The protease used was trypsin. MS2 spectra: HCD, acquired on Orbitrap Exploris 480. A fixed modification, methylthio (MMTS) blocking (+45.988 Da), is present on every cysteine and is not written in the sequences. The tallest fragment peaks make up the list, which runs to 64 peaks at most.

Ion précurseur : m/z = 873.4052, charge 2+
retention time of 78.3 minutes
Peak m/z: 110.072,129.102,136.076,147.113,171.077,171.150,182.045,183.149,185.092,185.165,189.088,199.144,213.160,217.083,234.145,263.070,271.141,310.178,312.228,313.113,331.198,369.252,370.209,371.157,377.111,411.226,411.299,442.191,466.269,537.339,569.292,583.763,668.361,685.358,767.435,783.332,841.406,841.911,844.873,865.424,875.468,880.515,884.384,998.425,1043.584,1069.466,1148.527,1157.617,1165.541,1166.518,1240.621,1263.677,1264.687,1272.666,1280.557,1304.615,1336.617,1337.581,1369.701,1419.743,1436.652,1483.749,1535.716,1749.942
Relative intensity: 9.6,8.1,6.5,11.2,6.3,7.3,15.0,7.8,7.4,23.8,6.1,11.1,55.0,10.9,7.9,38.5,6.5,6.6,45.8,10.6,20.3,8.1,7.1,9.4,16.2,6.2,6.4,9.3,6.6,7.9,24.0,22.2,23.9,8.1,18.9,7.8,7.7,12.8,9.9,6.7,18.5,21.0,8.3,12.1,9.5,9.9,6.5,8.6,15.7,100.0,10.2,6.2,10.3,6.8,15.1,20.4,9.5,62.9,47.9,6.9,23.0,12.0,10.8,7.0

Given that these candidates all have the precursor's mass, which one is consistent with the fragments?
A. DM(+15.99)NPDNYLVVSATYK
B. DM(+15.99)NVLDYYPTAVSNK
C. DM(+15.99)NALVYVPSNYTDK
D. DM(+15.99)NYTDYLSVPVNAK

Option: A; peptide: DM(+15.99)NPDNYLVVSATYK. Compare the matched b and y ions: 16 for A, 6 for B, 6 for C and 6 for D.

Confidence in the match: near certain
Assignments: {"147.113": "y1 +K", "310.178": "y2 +Y", "411.226": "y3 +T", "569.292": "y5 +SA", "668.361": "y6 +V", "767.435": "y7 +V", "880.515": "y8 +L", "1043.584": "y9 +Y", "1157.617": "y10 +N", "1272.666": "y11 +D", "1369.701": "y12 +P", "685.358": "y12++", "1483.749": "y13 +N", "263.070": "b2 +DM(+15.99)", "377.111": "b3 +N", "1436.652": "b13", "129.102": "y1-H2O", "313.113": "b3-CH4SO", "1535.716": "b14-CH4SO", "841.406": "precursor-CH4SO++", "312.228": "int. LVV", "136.076": "immonium Y", "841.911": "precursor-CH4SO++ 13C"}